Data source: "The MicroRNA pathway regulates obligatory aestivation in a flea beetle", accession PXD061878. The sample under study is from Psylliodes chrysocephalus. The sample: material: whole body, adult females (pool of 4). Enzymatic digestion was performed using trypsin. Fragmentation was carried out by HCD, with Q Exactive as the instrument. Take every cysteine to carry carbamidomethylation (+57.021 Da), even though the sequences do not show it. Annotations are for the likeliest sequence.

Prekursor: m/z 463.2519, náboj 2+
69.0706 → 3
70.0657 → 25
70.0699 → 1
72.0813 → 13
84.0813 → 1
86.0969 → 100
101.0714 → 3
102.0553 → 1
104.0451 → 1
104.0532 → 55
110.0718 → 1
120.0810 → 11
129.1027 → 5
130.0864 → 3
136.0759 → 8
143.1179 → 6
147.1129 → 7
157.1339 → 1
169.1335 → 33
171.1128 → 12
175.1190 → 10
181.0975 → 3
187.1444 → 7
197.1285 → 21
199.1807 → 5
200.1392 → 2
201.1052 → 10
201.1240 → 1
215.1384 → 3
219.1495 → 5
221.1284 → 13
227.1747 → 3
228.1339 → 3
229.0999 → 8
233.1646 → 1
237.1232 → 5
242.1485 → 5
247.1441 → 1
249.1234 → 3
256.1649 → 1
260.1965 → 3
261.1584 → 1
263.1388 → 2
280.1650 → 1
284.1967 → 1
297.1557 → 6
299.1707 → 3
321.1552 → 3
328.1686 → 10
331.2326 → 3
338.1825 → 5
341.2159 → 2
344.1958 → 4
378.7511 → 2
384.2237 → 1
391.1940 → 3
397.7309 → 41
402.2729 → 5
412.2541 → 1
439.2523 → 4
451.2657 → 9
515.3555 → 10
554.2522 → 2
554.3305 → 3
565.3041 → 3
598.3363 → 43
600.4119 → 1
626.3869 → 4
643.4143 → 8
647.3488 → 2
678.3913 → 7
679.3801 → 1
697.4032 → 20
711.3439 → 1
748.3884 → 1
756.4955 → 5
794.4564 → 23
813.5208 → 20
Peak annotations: 70.0657 [imm(P)], 72.0813 [imm(V)], 86.0969 [imm(L/I)], 104.0532 [imm(M)], 120.0810 [imm(F)], 136.0759 [imm(Y)], 169.1335 [internal PV-CO], 175.1190 [y1+], 197.1285 [internal PV], 201.1052 [a2+], 219.1495 [internal VF-CO], 229.0999 [b2+], 233.1646 [internal FI-CO], 247.1441 [internal VF], 261.1584 [internal FI], 321.1552 [y2-NH3+], 328.1686 [b3+], 338.1825 [y2+], 344.1958 [internal PVF], 397.7309 [y6++], 451.2657 [y3+], 598.3363 [y4+], 697.4032 [y5+], 794.4564 [y6+]
Top candidate: MPVFIYR 99%
Modifications: none
Molecular formula: C45H68N10O9S
Error: +0.1 ppm
Bonds covered: 6 of 6
Protein match: Yellow-c (PSYICH_LOCUS15065, A0A9P0D719)
Protein positions: 376-382
Species: Psylliodes chrysocephalus
Order taken from the database: none
Another precursor seems to contribute: IGLQIAAIK [z=2] - 147.1129 [y1+], 171.1128 [b2+], 260.1965 [y2+], 284.1967 [b3+], 331.2326 [y3+], 402.2729 [y4+], 412.2541 [b4+], 515.3555 [y5+], 643.4143 [y6+], 756.4955 [y7+], 813.5208 [y8+]